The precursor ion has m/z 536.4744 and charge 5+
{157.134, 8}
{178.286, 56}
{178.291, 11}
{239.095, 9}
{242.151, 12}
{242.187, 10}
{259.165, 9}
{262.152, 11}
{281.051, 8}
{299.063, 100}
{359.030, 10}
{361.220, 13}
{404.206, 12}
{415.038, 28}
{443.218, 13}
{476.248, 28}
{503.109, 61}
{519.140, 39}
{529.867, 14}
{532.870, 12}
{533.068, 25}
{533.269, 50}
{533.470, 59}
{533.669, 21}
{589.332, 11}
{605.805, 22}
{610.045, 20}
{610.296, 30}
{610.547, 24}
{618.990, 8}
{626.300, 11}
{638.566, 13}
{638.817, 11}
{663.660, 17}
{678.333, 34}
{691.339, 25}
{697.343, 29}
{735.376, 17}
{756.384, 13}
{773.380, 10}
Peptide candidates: {"KLEEHGMTQLGENHDITLDVSRR": 0.60}
Precursor neutral mass: 2677.336 Da
Labelled peaks: {"b2": 242.187, "y4^2": 259.165, "prec-18^5": 532.870, "prec-17^5": 533.068, "prec-17^5+i": 533.269, "prec-17^5+2i": 533.470, "prec-17^5+3i": 533.669, "y13^2": 756.384}

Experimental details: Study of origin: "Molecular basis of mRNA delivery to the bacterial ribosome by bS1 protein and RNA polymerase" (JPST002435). Sample: Escherichia coli. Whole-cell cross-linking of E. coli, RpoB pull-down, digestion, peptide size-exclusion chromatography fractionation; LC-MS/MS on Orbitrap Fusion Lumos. Proteolytic enzyme: trypsin. The spectra come from Orbitrap Fusion Lumos, and fragmentation was by HCD.